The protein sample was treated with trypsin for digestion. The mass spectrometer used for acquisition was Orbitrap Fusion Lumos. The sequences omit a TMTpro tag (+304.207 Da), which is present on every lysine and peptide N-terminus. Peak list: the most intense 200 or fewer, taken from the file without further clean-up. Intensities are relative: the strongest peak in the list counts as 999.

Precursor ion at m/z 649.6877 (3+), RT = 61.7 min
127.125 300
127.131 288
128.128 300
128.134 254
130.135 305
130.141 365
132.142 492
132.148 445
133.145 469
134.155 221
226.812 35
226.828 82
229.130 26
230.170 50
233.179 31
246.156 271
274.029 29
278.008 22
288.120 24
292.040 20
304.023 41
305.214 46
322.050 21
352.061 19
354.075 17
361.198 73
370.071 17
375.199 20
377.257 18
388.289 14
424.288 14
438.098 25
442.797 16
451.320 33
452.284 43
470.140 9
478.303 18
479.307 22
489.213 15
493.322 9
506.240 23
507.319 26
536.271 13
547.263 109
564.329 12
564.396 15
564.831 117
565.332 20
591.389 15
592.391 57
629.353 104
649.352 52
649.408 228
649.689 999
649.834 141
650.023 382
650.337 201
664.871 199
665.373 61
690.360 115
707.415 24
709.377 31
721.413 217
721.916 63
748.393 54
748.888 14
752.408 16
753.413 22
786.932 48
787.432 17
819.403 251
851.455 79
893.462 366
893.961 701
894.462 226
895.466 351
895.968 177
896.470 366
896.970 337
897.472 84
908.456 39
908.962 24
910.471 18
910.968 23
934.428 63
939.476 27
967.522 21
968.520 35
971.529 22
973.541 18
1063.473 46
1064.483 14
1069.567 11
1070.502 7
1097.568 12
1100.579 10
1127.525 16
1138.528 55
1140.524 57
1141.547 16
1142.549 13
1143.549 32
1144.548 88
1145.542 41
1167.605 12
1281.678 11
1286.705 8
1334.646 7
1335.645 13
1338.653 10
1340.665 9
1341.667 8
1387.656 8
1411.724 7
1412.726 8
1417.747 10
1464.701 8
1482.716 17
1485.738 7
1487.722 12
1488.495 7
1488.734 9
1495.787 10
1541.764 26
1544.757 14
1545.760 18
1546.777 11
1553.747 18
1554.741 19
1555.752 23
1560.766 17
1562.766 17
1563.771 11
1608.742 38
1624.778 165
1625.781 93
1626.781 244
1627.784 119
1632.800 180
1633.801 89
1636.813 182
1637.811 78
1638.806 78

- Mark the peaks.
  y2 at 246.156; y3 at 375.199; y4 at 506.240; y6 at 690.360; y7 at 819.403; y8 at 934.428; y9 at 1063.473; y10 at 1495.787; y10++ at 748.393; b1 at 452.284; b2++ at 442.797; b3++ at 507.319; b4++ at 564.831; b5++ at 629.353; b6++ at 664.871; b7++ at 721.413; b8++ at 786.932; b9++ at 851.455; y2-NH3 at 229.130; y4-NH3 at 489.213; a1 at 424.288; prec+++ at 649.689; whole tag at 305.214; tag reporter at 127.125; tag reporter at 127.131; tag reporter at 128.128; tag reporter at 128.134; tag reporter at 130.135; tag reporter at 130.141; tag reporter at 132.142; tag reporter at 132.148; tag reporter at 133.145; tag reporter at 134.155; b4++ isotope at 565.332; prec+++ isotope at 650.023; b6++ isotope at 665.373; b7++ isotope at 721.916; y10++ isotope at 748.888; b8++ isotope at 787.432; y9 isotope at 1064.483

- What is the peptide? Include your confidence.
  FKEDEALMEAR
Estimated confidence: 0.99
Not ruled out: none

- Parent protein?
  Fimbrial assembly membrane protein (pilN, Q6MPI9), residues 95 to 105.

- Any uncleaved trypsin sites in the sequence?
  1 missed: after K2.

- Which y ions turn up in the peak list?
  y2, y3, y4, y6, y7, y8, y9 and y10.